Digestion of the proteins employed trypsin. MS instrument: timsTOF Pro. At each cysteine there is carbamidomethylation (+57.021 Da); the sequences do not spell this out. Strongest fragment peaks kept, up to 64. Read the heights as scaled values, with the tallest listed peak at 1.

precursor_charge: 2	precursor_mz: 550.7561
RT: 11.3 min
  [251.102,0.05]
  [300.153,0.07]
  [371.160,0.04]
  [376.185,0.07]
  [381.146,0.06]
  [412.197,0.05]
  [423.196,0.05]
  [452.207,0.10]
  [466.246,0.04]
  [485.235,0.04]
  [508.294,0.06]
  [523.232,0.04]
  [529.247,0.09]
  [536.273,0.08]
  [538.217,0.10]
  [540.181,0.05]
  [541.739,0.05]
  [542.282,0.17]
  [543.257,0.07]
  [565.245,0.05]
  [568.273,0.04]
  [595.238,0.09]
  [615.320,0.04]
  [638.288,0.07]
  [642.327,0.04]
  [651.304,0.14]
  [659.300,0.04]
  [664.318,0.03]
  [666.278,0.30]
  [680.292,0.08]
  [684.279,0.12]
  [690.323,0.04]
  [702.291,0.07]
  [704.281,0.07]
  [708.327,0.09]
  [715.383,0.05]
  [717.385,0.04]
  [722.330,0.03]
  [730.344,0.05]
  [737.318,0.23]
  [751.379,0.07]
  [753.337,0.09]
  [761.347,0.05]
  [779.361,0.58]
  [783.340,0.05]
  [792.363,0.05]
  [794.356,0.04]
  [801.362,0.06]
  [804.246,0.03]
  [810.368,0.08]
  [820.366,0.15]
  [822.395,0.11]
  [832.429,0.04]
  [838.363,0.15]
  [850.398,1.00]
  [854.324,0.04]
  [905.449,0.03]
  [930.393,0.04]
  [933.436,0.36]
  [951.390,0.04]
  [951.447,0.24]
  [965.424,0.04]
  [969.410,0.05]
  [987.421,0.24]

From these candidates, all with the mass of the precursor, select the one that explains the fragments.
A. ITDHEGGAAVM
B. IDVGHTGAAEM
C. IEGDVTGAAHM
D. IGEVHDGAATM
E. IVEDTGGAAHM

Option D. Matched b and y ions per candidate: 2 for A, 5 for B, 4 for C, 11 for D and 2 for E.

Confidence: 0.99
Fragment ions: y2 (251.102) | b3 (300.153) | internal HDGA (381.146) | internal GEVH (423.196) | b5 (536.273) | b6 (651.304) | y7-18 (684.279) | b7-18 (690.323) | y7 (702.291) | b7 (708.327) | b8-18 (761.347) | b8 (779.361) | y8-18 (783.340) | b9 (850.398) | y9 (930.393) | b10-18 (933.436) | b10 (951.447) | y10-18 (969.410) | y10 (987.421)